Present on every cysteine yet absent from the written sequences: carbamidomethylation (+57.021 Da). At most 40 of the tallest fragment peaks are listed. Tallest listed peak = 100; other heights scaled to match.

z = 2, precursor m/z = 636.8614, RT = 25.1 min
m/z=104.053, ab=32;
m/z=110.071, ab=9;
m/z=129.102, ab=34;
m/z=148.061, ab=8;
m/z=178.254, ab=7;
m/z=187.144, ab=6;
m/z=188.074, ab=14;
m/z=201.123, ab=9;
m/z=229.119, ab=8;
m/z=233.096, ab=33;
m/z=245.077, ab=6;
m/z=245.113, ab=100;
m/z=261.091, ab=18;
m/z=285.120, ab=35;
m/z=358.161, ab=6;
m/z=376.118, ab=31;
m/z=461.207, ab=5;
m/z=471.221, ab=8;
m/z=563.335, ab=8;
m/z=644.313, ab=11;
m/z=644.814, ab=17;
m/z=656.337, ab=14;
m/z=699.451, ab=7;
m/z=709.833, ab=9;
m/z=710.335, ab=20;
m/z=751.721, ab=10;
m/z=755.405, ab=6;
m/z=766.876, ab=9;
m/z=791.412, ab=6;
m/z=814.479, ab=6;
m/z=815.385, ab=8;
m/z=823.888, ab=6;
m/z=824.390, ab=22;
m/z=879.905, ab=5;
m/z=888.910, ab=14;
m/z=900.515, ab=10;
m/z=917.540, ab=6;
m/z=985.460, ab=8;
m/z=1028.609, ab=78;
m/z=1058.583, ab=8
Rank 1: LTDSLRTLKPE
Confidence: 0.90
Modified residues: none | Chemical formula: C55H97N15O19 | Calculated mass: 1271.7085 Da | Mass error: -0.2 ppm | Explained intensity: 33% | Species: Homo sapiens | Residues whose order the peaks leave open: L1-T2, D3-L8
Labelled peaks:
148.061 → y1
187.144 → a2
245.113 → y2
563.335 → b10 2+
900.515 → b8
1028.609 → b9
1058.583 → y9

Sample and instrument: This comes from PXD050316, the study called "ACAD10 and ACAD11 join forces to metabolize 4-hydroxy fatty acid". organism=Homo sapiens. Conditions of this sample: material: cell lysate affinity pull-down; extract: anti-HA pull-down. Digested with Glu-C. Run on Orbitrap Fusion Lumos, fragmented with HCD.